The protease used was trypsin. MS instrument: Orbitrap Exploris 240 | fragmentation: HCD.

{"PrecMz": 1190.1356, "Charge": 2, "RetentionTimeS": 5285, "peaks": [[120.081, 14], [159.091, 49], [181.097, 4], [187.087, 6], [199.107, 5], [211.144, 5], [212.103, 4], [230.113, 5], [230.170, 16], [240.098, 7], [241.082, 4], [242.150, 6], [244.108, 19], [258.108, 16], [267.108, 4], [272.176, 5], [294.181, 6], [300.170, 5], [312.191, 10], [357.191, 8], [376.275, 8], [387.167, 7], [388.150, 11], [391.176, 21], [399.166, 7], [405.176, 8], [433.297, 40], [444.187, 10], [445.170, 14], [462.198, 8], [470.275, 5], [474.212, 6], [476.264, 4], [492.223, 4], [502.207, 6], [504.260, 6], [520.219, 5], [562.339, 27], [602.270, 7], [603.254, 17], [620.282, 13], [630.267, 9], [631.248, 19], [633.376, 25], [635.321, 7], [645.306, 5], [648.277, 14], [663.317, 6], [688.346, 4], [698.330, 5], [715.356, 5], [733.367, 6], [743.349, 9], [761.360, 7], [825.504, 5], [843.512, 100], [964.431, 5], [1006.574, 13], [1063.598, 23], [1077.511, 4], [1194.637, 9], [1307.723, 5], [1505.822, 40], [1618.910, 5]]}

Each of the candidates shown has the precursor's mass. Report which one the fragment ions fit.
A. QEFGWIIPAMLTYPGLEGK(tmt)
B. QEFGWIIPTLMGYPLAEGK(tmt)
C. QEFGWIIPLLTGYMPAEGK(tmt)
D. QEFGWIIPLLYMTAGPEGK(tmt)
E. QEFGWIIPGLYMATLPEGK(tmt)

Pick B, QEFGWIIPTLMGYPLAEGK(tmt).

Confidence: firm
Interpreted peaks:
y1	376.275
y2	433.297
y3	562.339
y4	633.376
y6	843.512
y7	1006.574
y8	1063.598
y9	1194.637
y10	1307.723
y12	1505.822
y13	1618.910
b2	258.108
b3	405.176
b4	462.198
b5	648.277
b6	761.360
y6-H2O	825.504
b2-H2O	240.098
b2-NH3	241.082
b3-H2O	387.167
b3-NH3	388.150
b4-H2O	444.187
b4-NH3	445.170
b5-H2O	630.267
b5-NH3	631.248
b6-H2O	743.349
a2	230.113
a5	620.282
a6	733.367
int(PT-H2O)	181.097
int(PT)	199.107
int(IP)	211.144
int(GW)	244.108
int(WI-CO)	272.176
int(IPT-H2O)	294.181
int(WI)	300.170
int(IPT)	312.191
int(GWI)	357.191
int(FGW)	391.176
int(GWII)	470.275
int(FGWI)	504.260
int(EFGW)	520.219
int(PTLMGY)	663.317
immonium F	120.081
immonium W	159.091
cleaved tag	230.170